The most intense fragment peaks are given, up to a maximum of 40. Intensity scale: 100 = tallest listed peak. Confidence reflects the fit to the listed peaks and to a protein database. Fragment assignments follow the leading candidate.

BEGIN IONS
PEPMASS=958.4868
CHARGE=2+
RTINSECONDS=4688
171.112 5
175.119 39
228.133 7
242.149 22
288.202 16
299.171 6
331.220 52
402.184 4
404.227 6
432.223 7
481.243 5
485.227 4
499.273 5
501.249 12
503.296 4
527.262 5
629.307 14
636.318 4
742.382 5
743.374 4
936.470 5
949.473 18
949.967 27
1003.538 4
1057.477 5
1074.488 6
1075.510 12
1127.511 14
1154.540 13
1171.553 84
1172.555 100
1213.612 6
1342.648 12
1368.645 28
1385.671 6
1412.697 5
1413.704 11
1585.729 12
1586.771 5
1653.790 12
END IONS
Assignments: 175.119 = y1+ +R, 331.220 = y2+ +R, 636.318 = y11++, 1385.671 = y13+ +GG, 228.133 = b3+ +GGL, 432.223 = b5+ +GF, 742.382 = b9+, 1585.729 = b17+, 499.273 = y4-H2O+, 629.307 = y5-NH3+, 1368.645 = y13-NH3+, 404.227 = a5+, 949.473 = parent-H2O++, 949.967 = parent-NH3++
Rank 1: GGLGFVGGPGETQIEADRR
Confidence: 0.90
Molecular formula: C81H130N26O28 | Calculated monoisotopic mass: 1914.9548 Da | Error: +2.2 ppm | Organism: Ruegeria pomeroyi | Neutral mass: 1914.959 Da | Residues the ladder does not order: G1-L3, G4-F5, G10-D17

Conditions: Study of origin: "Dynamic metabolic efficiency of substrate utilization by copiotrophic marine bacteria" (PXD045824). Organisms in this study: Alteromonas macleodii and Ruegeria pomeroyi DSS-3. Recorded for this sample: strain: DSS-3; material: cells; medium: acetate. The peptides result from digestion with trypsin. The data come from Orbitrap Fusion.